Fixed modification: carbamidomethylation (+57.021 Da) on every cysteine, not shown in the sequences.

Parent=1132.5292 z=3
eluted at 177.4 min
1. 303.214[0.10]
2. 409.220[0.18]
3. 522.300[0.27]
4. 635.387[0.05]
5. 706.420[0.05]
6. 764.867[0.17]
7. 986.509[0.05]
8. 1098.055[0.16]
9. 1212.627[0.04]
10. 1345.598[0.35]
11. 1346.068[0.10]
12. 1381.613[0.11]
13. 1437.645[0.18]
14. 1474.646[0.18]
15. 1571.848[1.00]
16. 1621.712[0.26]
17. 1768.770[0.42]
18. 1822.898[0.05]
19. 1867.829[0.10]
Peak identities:
- y2 +RK, 303.21
- y11, 1345.60
- y12 +E, 1474.65
- y13 +F, 1621.71
- y14 +F, 1768.77
- y15 +V, 1867.83
- y24++, 1437.65
- b4, 409.22
- b5 +I, 522.30
- b6 +L, 635.39
- b7 +A, 706.42
- b14++, 764.87
Sequences that fit:
- VATHILAYEDDSNVVFFEGNYTEYEADRK 90%
Elemental formula: C152H219N37O52
Monoisotopic mass: 3394.5630 Da
Matched intensity: 60%
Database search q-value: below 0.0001
Residues whose order the peaks leave open: V1-H4, Y8-V14, G19-D27, R28-K29

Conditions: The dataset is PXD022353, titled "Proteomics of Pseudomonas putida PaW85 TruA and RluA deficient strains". Sample: Pseudomonas putida KT2440. The study asks how loss of the tRNA pseudouridine synthases TruA or RluA changes the proteome of Pseudomonas putida, in relation to an elevated mutation frequency. Wild-type, truA deletion and rluA deletion strains were grown in three independent cultures each to mid-log phase and compared by label-free whole-cell proteomics. The protease used was trypsin. The peptides were measured on LTQ Orbitrap XL.